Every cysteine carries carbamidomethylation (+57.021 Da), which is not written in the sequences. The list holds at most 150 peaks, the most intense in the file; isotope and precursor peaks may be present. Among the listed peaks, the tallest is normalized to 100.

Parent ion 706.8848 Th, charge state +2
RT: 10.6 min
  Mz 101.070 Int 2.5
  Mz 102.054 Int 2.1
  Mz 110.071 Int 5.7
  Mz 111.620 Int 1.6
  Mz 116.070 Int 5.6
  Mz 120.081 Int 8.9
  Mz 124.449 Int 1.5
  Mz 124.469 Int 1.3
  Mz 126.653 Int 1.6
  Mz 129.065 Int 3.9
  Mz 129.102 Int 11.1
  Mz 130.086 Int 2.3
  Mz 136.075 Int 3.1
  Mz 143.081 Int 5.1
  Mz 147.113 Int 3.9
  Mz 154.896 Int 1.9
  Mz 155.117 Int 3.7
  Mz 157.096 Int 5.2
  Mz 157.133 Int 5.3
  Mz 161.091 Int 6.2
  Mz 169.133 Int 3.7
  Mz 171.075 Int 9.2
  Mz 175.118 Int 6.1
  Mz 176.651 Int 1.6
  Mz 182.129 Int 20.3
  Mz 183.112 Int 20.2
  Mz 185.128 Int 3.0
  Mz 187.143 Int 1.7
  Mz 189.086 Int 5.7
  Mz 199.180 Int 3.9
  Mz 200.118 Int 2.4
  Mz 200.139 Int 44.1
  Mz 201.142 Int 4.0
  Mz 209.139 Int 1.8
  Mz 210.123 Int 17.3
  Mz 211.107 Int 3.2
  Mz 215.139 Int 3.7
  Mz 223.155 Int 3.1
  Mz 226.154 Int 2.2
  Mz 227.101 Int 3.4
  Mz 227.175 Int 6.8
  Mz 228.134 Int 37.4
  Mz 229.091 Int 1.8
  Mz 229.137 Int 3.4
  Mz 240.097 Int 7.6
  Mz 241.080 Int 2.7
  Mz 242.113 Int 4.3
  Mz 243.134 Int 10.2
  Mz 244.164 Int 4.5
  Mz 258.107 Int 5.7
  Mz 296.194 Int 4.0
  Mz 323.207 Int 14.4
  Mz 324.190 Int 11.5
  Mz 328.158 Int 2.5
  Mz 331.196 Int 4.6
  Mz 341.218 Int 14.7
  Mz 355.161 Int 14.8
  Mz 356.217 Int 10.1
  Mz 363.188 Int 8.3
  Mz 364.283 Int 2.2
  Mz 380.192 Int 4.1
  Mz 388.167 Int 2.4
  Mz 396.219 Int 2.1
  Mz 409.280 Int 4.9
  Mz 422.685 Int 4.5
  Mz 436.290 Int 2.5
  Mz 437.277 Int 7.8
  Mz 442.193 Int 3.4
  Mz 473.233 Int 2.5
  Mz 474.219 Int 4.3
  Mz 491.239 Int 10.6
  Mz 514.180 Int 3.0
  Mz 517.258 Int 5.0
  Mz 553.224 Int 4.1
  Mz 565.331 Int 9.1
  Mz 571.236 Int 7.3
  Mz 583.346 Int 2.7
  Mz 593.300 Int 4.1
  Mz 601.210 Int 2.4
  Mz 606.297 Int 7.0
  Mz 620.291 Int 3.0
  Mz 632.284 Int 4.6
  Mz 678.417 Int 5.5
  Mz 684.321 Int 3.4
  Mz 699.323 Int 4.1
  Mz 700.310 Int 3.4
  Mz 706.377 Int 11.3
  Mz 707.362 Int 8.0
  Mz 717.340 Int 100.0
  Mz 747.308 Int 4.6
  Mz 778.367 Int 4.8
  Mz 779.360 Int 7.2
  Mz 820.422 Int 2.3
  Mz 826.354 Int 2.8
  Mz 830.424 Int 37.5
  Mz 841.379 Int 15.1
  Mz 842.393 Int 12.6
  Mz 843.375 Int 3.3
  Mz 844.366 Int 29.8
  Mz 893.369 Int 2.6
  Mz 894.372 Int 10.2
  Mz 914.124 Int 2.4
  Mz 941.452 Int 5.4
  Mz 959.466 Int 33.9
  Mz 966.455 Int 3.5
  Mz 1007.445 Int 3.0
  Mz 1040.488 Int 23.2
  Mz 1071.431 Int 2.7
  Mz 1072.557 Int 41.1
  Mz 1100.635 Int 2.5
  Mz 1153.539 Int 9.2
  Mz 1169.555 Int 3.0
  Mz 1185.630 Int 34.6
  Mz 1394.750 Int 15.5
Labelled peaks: 101.070 is a1 | 102.054 is imm(E) | 129.102 is y1-H2O | 130.086 is y1-NH3 | 147.113 is y1 | 199.180 is int IL-CO | 200.139 is a2 | 201.142 is a2 M+1 | 210.123 is b2-H2O | 211.107 is b2-NH3 | 215.139 is int LE-CO | 227.101 is int PE | 227.175 is int IL | 228.134 is b2 | 229.137 is b2 M+1 | 240.097 is int EQ-H2O | 243.134 is int LE | 258.107 is int EQ | 323.207 is b3-H2O | 324.190 is b3-NH3 | 341.218 is b3 | 355.161 is int PEQ | 356.217 is int ILE | 363.188 is y3 | 436.290 is b4-H2O | 437.277 is b4-NH3 | 442.193 is int PEQS | 473.233 is y4-H2O | 474.219 is y4-NH3 | 491.239 is y4 | 565.331 is b5-H2O | 571.236 is int PEQSE | 583.346 is b5 | 620.291 is y5 | 678.417 is b6-H2O | 699.323 is y6-H2O | 700.310 is y6-NH3 | 717.340 is y6 | 830.424 is y7 | 941.452 is y8-H2O | 959.466 is y8 | 1072.557 is y9 | 1185.630 is y10
Best hit: QVILELPEQSEK
Match probability: 99%
Modified residues: none; Elemental formula: C62H105N15O22; Monoisotopic mass: 1411.7559 Da; Precursor mass error: -0.6 ppm; Share of listed intensity explained: 59%; Bond coverage: 9 of 11; Precursor neutral mass: 1411.755 Da; Order taken from the database: Q1-V2, S10-E11

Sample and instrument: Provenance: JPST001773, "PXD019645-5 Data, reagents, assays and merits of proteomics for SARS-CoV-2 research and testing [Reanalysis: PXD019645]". The digestion used trypsin. The experiment used Orbitrap Fusion Lumos as its mass spectrometer.